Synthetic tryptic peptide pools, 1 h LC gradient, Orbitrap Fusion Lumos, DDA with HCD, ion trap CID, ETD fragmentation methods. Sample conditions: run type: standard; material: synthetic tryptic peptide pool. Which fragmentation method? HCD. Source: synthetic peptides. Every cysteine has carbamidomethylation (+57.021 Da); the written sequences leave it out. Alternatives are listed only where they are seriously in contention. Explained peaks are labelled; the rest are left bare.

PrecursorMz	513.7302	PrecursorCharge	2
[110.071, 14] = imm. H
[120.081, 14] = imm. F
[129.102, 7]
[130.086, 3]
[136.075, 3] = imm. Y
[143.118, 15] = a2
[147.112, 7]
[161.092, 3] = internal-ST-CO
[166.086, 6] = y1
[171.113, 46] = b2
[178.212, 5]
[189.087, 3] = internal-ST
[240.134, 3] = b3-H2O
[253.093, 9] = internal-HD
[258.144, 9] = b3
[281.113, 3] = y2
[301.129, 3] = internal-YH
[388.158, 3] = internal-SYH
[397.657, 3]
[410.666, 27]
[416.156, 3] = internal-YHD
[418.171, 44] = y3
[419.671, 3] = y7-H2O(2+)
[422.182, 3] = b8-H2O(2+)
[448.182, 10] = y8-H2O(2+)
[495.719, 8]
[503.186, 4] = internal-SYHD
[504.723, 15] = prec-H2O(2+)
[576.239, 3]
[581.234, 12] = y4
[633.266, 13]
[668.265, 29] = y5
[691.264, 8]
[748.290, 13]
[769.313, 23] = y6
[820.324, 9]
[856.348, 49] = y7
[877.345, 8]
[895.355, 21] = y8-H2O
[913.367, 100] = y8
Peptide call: LGSTSYHDF - 0.99
Chemical formula: C46H63N11O16; Bond coverage: 8 of 8; Precursor neutral mass: 1025.446 Da; Specificity: one end was not made by the enzyme; Stretches of unproven order: none